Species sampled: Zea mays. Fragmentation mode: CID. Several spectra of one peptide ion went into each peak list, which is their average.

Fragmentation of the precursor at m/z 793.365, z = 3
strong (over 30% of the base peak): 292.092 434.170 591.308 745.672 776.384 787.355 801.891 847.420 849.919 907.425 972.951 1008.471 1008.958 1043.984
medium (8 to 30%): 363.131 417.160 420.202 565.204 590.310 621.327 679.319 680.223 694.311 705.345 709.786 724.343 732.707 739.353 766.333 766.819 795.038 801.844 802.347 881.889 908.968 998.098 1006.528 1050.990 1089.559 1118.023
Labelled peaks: 420.20 y(4); 590.31 y(6) +GL; 776.38 y(7) +W; 847.42 y(8) +A; 1089.56 y(10) +EL; 849.92 y(15)^2; 907.43 y(16)^2 +D; 972.95 y(17)^2 +M; 1008.47 y(18)^2 +A; 1043.98 y(19)^2 +A; 292.09 b(3) +GSM[Oxidation]; 363.13 b(4) +A; 434.17 b(5) +A; 565.20 b(6) +M; 680.22 b(7) +D; 709.79 b(13)^2; 766.33 b(14)^2 +L; 801.84 b(15)^2 +A; 724.34 y(13)-NH3^2; 787.36 p-H2O^3; 802.35 b(15)^2 13C; 1008.96 y(18)^2 13C
Putative peptide: GSM[Oxidation]AAMDPHEFVELAWGLADSK
Chance of being right: 0.99
Modifications: oxidation on M3 | Calculated monoisotopic mass: 2377.0719 Da | Cleavages seen: 11 of 21 | From protein: DIMBOA UDP-glucosyltransferase BX9 (BX9, B4G072) | Order not fixed by the main ion series: G1-M3, P8-V12, G17-L18, A19-K22